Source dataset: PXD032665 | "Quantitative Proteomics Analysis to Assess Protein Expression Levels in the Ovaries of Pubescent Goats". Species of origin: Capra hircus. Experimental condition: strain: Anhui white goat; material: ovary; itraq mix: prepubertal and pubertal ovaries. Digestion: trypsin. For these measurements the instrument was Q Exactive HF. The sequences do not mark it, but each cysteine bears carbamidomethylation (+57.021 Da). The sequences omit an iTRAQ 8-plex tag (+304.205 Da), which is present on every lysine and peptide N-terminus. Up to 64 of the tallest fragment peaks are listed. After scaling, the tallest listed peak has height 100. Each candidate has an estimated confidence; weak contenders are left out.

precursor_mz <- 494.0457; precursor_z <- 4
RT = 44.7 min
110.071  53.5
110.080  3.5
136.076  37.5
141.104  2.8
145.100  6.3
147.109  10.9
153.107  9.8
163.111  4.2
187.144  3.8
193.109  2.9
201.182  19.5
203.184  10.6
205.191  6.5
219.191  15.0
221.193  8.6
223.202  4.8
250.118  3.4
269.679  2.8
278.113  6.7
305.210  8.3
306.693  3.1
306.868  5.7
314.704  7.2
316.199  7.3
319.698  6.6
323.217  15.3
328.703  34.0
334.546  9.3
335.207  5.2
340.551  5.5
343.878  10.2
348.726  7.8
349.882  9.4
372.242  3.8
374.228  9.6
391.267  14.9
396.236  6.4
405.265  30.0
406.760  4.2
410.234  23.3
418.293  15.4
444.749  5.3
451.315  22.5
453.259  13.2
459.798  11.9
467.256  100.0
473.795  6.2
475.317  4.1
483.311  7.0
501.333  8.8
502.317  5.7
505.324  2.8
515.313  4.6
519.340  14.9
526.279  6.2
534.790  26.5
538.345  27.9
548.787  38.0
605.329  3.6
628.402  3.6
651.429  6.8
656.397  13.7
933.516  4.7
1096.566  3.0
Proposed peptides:
#1 ITHYNYLILSK [0.99]
Modifications: only the fixed ones
Elemental formula: C79[13C]14H149N21[15N]2O23
Theoretical neutral mass: 1972.1607 Da
Mass error: -3.5 ppm
Intensity explained: 55%
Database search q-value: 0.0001
Neutral mass: 1972.154 Da
Residues whose order the peaks leave open: none
Explained peaks: 451.315 -> y1 | 538.345 -> y2 | 269.679 -> y2^2+ | 651.429 -> y3 | 418.293 -> b1 | 519.340 -> b2 | 656.397 -> b3 | 328.703 -> b3^2+ | 410.234 -> b4^2+ | 467.256 -> b5^2+ | 1096.566 -> b6 | 548.787 -> b6^2+ | 605.329 -> b7^2+ | 501.333 -> b2-18 | 319.698 -> b3-18^2+ | 628.402 -> a3 | 250.118 -> int. YN-28 | 278.113 -> int. YN | 110.071 -> imm(H) | 136.076 -> imm(Y) | 305.210 -> whole tag